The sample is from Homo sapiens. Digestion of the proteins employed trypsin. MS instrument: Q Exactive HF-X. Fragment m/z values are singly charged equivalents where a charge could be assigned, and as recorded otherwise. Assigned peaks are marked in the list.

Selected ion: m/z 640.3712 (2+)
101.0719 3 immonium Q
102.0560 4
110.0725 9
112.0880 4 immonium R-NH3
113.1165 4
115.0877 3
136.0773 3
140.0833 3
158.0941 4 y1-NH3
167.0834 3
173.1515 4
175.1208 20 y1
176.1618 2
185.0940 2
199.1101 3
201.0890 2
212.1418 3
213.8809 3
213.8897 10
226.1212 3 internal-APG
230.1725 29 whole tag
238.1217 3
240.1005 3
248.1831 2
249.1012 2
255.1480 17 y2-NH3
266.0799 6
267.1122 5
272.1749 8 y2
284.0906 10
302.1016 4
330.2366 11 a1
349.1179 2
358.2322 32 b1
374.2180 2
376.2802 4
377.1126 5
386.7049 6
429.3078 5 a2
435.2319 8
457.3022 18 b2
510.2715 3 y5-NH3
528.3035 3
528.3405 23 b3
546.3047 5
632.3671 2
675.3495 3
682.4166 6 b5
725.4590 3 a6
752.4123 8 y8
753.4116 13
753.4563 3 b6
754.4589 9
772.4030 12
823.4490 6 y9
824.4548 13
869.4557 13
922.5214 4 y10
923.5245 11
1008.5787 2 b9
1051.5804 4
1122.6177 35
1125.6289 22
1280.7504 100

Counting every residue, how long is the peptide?
It has 11 residues.

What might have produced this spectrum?
[TMT6plex]-QVAPGAPSAPR
Estimated probability: 0.99
Other contenders: none found

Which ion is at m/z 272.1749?
mz=272.1749; ion=y2; description=the last 2 residues (PR), charge 1+

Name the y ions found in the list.
y1, y2, y8, y9 and y10.

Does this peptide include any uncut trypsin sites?
The peptide contains none.